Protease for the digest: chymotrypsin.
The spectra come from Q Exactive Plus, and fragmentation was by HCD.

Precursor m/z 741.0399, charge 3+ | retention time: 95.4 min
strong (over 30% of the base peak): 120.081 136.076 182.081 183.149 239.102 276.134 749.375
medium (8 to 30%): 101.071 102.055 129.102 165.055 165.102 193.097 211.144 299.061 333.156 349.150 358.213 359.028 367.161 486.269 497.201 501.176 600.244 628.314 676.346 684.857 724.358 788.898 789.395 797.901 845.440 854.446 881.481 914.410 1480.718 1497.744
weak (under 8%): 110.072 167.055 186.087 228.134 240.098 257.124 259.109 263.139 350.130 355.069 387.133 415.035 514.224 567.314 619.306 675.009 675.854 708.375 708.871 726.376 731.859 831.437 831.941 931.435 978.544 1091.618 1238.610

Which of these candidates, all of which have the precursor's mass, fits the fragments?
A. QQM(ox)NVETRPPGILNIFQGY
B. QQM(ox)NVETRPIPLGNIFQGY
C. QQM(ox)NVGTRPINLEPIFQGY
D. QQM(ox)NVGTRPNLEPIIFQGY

C, sequence QQM(ox)NVGTRPINLEPIFQGY.

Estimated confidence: 0.99
Ions assigned: a1 at 101.071; imm. E at 102.055; imm. F at 120.081; imm. Y at 136.076; y1 at 182.081; internal-PI-CO at 183.149; internal-QG at 186.087; internal-PI at 211.144; internal-IN at 228.134; y2 at 239.102; b2-NH3 at 240.098; b2 at 257.124; internal-FQ at 276.134; internal-FQG at 333.156; y3-H2O at 349.150; y3-NH3 at 350.130; internal-PIF at 358.213; y3 at 367.161; b3-NH3 at 387.133; internal-PIFQ at 486.269; y4-NH3 at 497.201; b4-NH3 at 501.176; y4 at 514.224; internal-PINLE at 567.314; b5-NH3 at 600.244; b11-H2O 2+ at 619.306; b11 2+ at 628.314; b12-H2O 2+ at 675.854; b12-NH3 2+ at 676.346; b12 2+ at 684.857; y6 at 724.358; b13 2+ at 749.375; b14-H2O 2+ at 788.898; b14-NH3 2+ at 789.395; b14 2+ at 797.901; b15-H2O 2+ at 845.440; b15 2+ at 854.446; b8-NH3 at 914.410; b8 at 931.435; b13-NH3 at 1480.718; b13 at 1497.744